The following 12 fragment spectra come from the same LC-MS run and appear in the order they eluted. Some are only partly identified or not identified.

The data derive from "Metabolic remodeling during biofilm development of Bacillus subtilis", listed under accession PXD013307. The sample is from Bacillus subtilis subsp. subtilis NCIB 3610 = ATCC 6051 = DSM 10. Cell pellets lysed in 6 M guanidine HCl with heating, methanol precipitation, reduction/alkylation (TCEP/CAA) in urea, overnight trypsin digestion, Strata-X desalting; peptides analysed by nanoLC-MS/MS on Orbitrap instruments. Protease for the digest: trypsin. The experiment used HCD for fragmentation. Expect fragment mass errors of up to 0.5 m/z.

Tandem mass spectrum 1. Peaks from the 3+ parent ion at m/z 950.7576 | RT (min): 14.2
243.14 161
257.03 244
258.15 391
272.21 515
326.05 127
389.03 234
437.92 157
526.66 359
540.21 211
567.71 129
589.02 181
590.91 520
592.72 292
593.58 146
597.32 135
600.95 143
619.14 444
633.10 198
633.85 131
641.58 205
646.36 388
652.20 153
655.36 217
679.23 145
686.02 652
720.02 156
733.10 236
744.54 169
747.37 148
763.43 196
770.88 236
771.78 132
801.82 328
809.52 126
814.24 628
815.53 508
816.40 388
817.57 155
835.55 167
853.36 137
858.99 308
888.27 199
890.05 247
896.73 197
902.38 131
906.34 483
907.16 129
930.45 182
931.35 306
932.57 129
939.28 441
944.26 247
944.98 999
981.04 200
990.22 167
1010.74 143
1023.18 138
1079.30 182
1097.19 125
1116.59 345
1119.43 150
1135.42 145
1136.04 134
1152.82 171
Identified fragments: 389.03 -> y3; 619.14 -> y5; 733.10 -> y6; 770.88 -> y13++; 272.21 -> b2; 686.02 -> b6; 814.24 -> b7; 1079.30 -> b9; 540.21 -> b9++; 655.36 -> b11++; 747.37 -> b13++; 815.53 -> b14++; 931.35 -> b16++; 858.99 -> b22+++; 257.03 -> y2-H2O; 590.91 -> y15+++ or b10++
Best candidate: RDGQNDQHQTEPSHTEQQNTENQK with an M+1 precursor
Confidence in the match: fair, 80%
Not ruled out: RDGQNDQHQTEPSHTEQQN(+0.98)TENQK (speculative, 10%)
The 1 Da shift has two readings: isotope or deamidation.

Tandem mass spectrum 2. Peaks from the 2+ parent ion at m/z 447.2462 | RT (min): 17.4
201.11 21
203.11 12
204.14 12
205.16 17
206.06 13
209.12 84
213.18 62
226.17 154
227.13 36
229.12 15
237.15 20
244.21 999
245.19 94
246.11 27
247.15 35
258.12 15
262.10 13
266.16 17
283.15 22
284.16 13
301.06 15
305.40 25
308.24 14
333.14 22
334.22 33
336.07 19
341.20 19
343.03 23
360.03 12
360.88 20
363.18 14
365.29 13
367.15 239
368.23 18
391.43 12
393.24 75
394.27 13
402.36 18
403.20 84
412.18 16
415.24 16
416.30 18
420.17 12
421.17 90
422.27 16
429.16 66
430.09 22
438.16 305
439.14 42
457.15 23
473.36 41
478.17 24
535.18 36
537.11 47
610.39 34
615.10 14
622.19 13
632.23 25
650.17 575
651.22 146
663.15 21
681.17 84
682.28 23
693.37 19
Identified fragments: 244.21 -> y2; 237.15 -> y5++; 610.39 -> y6; 681.17 -> y7; 213.18 -> b2; 421.17 -> b4; 478.17 -> b5; 535.18 -> b6; 650.17 -> b7; 226.17 -> y2-H2O; 403.20 -> b4-H2O; 632.23 -> b7-H2O; 393.24 -> a4; 438.16 -> parent-H2O++; 422.27 -> b4 13C; 651.22 -> b7 13C; 682.28 -> y7 13C
Best candidate: LVAHGGDPK
Confidence in the match: firm, 99%
Not ruled out: none close

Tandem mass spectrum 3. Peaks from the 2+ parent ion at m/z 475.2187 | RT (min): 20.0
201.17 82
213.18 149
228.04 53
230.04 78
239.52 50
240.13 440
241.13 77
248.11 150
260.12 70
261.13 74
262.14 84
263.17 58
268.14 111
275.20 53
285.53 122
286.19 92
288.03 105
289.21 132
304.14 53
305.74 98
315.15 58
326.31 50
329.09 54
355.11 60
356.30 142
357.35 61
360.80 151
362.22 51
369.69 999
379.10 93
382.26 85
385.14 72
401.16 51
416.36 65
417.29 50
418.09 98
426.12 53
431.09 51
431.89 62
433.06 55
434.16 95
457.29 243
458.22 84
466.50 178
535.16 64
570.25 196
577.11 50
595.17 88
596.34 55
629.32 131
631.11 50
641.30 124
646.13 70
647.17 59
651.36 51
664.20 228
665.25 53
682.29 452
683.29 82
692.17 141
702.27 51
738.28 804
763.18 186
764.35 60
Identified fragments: 248.11 -> y2; 379.10 -> y3; 595.17 -> y5; 664.20 -> y6; 763.18 -> y7; 382.26 -> y7++; 286.19 -> b3; 355.11 -> b4; 702.27 -> b7; 230.04 -> y2-H2O; 577.11 -> y5-H2O; 646.13 -> y6-H2O; 268.14 -> b3-H2O; 665.25 -> y6 13C; 764.35 -> y7 13C
Best candidate: DAVS(-18.01)SEMTK
Confidence in the match: speculative, 35%
Not ruled out: DAVSS(-18.01)EMTK (speculative, 20%); DAVSSE(-18.01)MTK (speculative, 15%); D(-18.01)AVSSEMTK (speculative, 10%)
Positional isomers that this scan does not fully resolve.

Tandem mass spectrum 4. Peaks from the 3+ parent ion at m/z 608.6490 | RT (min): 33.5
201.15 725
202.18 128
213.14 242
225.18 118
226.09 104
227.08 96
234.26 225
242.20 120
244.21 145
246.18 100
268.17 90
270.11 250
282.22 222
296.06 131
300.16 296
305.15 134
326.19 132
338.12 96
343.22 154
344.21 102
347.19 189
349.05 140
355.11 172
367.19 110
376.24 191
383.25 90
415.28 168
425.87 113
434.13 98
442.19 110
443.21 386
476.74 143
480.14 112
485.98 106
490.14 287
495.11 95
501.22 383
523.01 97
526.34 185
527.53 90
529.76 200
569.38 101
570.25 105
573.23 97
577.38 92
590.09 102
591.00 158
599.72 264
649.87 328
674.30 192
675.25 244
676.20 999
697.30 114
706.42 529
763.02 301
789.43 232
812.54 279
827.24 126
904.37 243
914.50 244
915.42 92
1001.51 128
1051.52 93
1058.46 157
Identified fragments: 246.18 -> y2; 347.19 -> y3; 573.23 -> y5; 674.30 -> y6; 914.50 -> y9; 1051.52 -> y10; 570.25 -> y11++; 649.87 -> y12++; 706.42 -> y13++; 763.02 -> y14++; 812.54 -> y15++; 201.15 -> b2; 300.16 -> b3; 490.14 -> b9++; 526.34 -> b5 or y10++; 915.42 -> y9 13C
Best candidate: SLVILC(+57.02)SHS(-18.01)GNTPETVK
Confidence in the match: tentative, 50%
Not ruled out: SLVILC(+57.02)S(-18.01)HSGNTPETVK (speculative, 15%); SLVILC(+57.02)SHSGNT(-18.01)PETVK (speculative, 15%)
Positional isomers that this scan does not fully resolve.

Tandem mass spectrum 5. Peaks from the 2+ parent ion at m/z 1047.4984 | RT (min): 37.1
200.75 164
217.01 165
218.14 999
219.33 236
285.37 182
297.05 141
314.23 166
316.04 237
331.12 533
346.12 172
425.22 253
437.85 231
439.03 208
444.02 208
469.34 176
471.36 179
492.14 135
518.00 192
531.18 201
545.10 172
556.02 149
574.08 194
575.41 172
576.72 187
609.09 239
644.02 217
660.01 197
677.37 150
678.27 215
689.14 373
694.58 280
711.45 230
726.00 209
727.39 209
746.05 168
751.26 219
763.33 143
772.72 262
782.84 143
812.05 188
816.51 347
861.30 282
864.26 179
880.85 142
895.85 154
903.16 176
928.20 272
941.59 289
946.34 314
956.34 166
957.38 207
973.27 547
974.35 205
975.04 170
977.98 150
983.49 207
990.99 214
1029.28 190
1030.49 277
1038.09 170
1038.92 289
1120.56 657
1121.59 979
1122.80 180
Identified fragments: 218.14 -> y2; 331.12 -> y3; 531.18 -> y5; 751.26 -> y7; 1120.56 -> y11; 574.08 -> b5; 689.14 -> b6; 973.27 -> b8; 677.37 -> y6-NH3; 556.02 -> b5-H2O; 1038.09 -> parent-H2O++; 974.35 -> b8 13C
Best candidate: ISEEDDFHPNGTGYSLIAK with an M+1 precursor
Confidence in the match: good, 90%
Not ruled out: ISEEDDFHPN(+0.98)GTGYSLIAK (speculative, 10%)
The 1 Da shift has two readings: isotope or deamidation.

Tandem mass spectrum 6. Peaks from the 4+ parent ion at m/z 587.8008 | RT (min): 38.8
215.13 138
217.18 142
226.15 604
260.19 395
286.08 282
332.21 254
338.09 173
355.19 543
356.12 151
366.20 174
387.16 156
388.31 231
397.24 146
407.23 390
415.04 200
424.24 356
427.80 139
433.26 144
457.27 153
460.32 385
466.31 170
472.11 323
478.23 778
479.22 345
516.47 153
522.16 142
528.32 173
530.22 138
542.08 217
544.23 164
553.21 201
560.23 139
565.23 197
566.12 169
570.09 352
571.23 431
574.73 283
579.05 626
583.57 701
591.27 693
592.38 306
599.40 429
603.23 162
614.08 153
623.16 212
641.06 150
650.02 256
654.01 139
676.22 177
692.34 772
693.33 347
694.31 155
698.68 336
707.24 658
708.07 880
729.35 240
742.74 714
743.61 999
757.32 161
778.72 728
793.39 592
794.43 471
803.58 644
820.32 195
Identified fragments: 260.19 -> y2; 407.23 -> y3; 478.23 -> y4; 591.27 -> y5; 692.34 -> y6; 793.39 -> y7; 397.24 -> y7++; 226.15 -> b2; 355.19 -> b3; 553.21 -> b5; 599.40 -> b10++; 650.02 -> b11++; 707.24 -> b12++; 742.74 -> b13++; 338.09 -> b3-NH3; 460.32 -> b8++ or y4-H2O; 583.57 -> parent-H2O++++; 356.12 -> b3 13C; 592.38 -> y5 13C; 693.33 -> y6 13C
Best candidate: PKEPTTHQYDTDAATTIAFLK
Confidence in the match: firm, 99%
Not ruled out: none close

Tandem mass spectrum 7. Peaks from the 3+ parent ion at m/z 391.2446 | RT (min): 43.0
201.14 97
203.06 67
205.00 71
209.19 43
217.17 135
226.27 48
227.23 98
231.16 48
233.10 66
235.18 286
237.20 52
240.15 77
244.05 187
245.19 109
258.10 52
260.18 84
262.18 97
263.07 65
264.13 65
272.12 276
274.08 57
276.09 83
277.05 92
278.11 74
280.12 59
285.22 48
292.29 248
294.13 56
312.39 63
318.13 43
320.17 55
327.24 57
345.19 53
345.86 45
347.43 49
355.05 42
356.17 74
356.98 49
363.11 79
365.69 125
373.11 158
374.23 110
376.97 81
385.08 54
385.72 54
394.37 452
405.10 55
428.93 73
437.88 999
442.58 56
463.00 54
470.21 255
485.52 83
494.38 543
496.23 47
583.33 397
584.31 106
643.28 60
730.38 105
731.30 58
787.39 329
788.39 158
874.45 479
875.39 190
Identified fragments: 272.12 -> y2; 470.21 -> y3; 583.33 -> y4; 730.38 -> y5; 365.69 -> y5++; 244.05 -> y5+++; 787.39 -> y6; 394.37 -> y6++; 874.45 -> y7; 437.88 -> y7++; 494.38 -> y8++; 280.12 -> b3-H2O; 292.29 -> y4++ or y7+++; 584.31 -> y4 13C; 731.30 -> y5 13C; 788.39 -> y6 13C; 875.39 -> y7 13C
Best candidate: ALLSGFLK(+70.04)PR
Confidence in the match: good, 85%
Not ruled out: none close

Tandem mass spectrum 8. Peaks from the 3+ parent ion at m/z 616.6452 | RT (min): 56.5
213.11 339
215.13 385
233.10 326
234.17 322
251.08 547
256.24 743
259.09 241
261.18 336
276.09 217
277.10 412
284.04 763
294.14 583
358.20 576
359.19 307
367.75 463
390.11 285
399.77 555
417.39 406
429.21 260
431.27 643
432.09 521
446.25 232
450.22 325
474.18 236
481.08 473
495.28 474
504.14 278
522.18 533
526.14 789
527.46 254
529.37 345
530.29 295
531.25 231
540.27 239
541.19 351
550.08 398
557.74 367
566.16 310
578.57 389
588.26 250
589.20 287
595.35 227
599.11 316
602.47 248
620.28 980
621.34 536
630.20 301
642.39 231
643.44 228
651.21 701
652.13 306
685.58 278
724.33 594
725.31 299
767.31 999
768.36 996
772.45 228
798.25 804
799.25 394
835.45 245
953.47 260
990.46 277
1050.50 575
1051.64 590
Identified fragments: 294.14 -> y2; 450.22 -> y4; 620.28 -> y6; 767.31 -> y7; 953.47 -> y8; 1050.50 -> y9; 526.14 -> y9++; 599.11 -> y10++; 251.08 -> b2; 522.18 -> b5; 651.21 -> b6; 798.25 -> b7; 399.77 -> b7++; 541.19 -> b9++; 276.09 -> y2-H2O; 233.10 -> b2-H2O; 504.14 -> b5-H2O; 652.13 -> b6 13C; 799.25 -> b7 13C
Best candidate: LHN(+0.98)GVEM(+15.99)PWFGLGVFK
Confidence in the match: good, 95%
Not ruled out: none close

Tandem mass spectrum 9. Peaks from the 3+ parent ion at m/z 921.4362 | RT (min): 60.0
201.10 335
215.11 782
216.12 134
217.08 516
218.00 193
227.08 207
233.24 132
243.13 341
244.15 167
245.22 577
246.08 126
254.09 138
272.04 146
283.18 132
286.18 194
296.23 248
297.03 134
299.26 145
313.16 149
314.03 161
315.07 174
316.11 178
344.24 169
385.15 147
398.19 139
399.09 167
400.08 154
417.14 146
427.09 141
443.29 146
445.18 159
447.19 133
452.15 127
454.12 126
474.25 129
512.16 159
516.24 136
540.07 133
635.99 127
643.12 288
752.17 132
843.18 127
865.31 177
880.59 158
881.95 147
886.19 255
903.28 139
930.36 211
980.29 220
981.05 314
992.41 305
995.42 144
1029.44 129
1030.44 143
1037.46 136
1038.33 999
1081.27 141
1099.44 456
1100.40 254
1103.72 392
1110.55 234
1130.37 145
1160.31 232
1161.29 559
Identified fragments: -
Best candidate: unknown

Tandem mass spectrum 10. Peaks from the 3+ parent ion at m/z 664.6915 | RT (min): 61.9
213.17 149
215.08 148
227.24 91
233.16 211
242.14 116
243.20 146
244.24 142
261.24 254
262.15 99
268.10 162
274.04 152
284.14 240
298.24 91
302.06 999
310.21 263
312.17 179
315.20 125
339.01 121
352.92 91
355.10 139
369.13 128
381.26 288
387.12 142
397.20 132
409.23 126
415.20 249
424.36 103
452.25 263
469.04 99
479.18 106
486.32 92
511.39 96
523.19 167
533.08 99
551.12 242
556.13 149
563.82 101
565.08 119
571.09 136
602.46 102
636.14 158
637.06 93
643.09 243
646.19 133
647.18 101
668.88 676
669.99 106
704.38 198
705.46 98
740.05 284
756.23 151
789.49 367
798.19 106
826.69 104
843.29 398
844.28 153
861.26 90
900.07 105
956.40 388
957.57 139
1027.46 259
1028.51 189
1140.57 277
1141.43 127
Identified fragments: -
Best candidate: none found

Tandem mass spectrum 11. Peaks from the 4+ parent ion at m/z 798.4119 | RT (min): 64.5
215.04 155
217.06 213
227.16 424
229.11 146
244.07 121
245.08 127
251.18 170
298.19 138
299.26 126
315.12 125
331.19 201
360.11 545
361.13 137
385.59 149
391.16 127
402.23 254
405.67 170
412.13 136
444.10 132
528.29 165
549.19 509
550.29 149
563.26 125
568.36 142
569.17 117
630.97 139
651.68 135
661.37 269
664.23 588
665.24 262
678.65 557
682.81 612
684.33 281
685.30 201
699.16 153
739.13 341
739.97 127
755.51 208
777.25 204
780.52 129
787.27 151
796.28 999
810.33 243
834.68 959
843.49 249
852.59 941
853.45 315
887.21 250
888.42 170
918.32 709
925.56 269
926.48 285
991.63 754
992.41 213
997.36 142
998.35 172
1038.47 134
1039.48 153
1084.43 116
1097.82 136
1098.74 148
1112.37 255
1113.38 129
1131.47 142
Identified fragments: 331.19 -> y3; 402.23 -> y4; 549.19 -> y5; 777.25 -> y7; 997.36 -> y9; 1112.37 -> y10; 678.65 -> y12++; 227.16 -> b2; 682.81 -> b12++; 739.13 -> b13++; 796.28 -> b14++; 852.59 -> b15++; 918.32 -> b16++; 1097.82 -> b19++; 664.23 -> y6 or b6; 550.29 -> y5 13C; 1113.38 -> y10 13C
Best candidate: LIGENHRLFGPQ(+0.98)INLMPFDYGLDFAGVR
Confidence in the match: tentative, 50%
Not ruled out: LIGEN(+0.98)HRLFGPQINLMPFDYGLDFAGVR (speculative, 35%); LIGENHRLFGPQIN(+0.98)LMPFDYGLDFAGVR (speculative, 10%)
Positional isomers that this scan does not fully resolve.

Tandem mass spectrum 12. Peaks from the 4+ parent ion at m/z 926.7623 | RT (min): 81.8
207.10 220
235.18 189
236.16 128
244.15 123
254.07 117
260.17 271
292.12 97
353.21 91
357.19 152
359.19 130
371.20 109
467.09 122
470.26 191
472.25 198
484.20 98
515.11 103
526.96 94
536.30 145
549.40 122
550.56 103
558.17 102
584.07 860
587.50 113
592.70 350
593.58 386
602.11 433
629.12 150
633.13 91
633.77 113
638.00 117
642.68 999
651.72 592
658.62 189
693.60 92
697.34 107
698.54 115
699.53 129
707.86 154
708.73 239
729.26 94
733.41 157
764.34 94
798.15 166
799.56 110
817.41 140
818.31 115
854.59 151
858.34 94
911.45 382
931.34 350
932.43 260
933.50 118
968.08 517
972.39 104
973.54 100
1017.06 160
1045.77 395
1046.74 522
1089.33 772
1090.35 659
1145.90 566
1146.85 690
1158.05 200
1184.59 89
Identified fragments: 260.17 -> y2; 359.19 -> y3; 472.25 -> y4; 587.50 -> y5; 658.62 -> y6; 729.26 -> y7; 858.34 -> y8; 972.39 -> y9; 733.41 -> y13++; 798.15 -> y14++; 854.59 -> y15++; 1017.06 -> y18++; 1045.77 -> y19++; 1089.33 -> y20++; 1145.90 -> y21++; 235.18 -> b2; 292.12 -> b3; 817.41 -> b7; 931.34 -> b8; 602.11 -> b11++; 651.72 -> b12++; 707.86 -> b13++; 1184.59 -> b11-H2O; 1046.74 -> b20-H2O++; 207.10 -> a2; 764.34 -> y21+++ or b14++; 911.45 -> b25+++ or y16++; 932.43 -> b8 13C
Best candidate: YAGLDK(+70.04)VNPSSVILSGVLLLEHLGWNEAADLVIK
Confidence in the match: fair, 80%
Not ruled out: none close